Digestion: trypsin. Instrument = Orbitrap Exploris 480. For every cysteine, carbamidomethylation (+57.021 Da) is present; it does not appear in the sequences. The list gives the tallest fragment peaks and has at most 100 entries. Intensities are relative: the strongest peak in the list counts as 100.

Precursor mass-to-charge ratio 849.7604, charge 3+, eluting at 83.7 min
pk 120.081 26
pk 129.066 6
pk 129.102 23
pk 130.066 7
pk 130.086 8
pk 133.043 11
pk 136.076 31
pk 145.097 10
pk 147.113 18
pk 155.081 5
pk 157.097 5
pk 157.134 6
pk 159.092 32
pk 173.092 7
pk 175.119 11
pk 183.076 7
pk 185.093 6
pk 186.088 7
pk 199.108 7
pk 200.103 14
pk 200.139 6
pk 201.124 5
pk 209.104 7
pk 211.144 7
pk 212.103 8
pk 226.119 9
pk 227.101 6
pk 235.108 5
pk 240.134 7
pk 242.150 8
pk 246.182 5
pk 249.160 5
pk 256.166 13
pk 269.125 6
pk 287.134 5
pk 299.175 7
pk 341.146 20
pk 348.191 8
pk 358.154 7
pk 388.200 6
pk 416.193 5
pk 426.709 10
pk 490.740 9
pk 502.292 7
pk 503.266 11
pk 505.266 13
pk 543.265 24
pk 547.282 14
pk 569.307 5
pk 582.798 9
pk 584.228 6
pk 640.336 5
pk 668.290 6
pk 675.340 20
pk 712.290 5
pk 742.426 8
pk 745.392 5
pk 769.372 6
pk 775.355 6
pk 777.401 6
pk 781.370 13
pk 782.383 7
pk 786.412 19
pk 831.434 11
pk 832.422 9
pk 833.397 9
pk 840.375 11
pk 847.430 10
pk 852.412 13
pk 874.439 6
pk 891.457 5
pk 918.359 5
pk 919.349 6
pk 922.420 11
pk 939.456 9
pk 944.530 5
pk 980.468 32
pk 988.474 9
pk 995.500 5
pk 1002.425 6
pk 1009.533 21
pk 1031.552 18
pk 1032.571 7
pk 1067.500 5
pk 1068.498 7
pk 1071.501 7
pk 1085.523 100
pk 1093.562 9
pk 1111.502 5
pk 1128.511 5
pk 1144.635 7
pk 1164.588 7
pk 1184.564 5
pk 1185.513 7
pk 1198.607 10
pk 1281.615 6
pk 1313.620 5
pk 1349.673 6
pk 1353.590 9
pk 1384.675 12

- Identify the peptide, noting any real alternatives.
  1. DPQPTELAQLANALPNEQDQQVK (almost certain, 98%)

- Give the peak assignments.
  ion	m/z
y1-H2O+	129.102
y1-NH3+	130.086
y1+	147.113
a2+	185.093
y2+	246.182
b3+	341.146
y9++	543.265
int. PNEQD	584.228
b6+	668.290
int. PNEQDQ	712.290
y6+	745.392
b7+	781.370
b8+	852.412
b9+	980.468
y8+	988.474
y9-NH3+	1068.498
y9+	1085.523
b10+	1093.562
b11+	1164.588
y10+	1198.607
b13+	1349.673